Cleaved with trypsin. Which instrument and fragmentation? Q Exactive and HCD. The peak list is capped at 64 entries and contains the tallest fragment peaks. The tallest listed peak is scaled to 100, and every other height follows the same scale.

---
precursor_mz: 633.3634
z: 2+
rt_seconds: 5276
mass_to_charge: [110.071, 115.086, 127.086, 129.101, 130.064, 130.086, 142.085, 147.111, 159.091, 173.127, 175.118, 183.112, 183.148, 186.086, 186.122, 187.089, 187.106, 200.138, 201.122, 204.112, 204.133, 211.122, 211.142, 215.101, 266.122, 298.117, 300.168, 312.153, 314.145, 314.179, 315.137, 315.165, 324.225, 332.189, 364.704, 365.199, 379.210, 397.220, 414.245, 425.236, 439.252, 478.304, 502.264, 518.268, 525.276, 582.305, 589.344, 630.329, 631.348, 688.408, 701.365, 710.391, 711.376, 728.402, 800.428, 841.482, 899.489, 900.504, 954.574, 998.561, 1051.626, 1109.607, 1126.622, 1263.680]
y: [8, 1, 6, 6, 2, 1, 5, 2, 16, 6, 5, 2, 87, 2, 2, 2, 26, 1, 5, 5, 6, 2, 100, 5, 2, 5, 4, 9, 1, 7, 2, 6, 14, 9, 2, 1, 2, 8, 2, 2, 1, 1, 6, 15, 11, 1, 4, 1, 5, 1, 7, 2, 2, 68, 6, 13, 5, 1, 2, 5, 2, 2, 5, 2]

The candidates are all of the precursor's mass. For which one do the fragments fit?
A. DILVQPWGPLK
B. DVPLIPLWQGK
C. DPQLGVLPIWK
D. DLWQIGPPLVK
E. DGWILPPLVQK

Answer: B

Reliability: secure
Interpreted peaks:
mz,ion
147.111,y1
204.133,y2
332.189,y3
518.268,y4
631.348,y5
728.402,y6
364.704,y6²⁺
841.482,y7
954.574,y8
1051.626,y9
215.101,b2
312.153,b3
425.236,b4
129.101,y1-H2O
130.086,y1-NH3
186.122,y2-H2O
314.179,y3-H2O
315.165,y3-NH3
711.376,y6-NH3
187.106,a2
324.225,int(PLI)
397.220,int(PLW)
525.276,int(PLWQ)
159.091,imm(W)
Apparently also in the isolation window: ISIPLIHQVVVAQNAAAR, 3+, precursor 634.04. Ions: y1 175.118, b2 201.122, y6 630.329, y7 701.365, y8 800.428, y10 998.561, y11 1126.622, y12 1263.680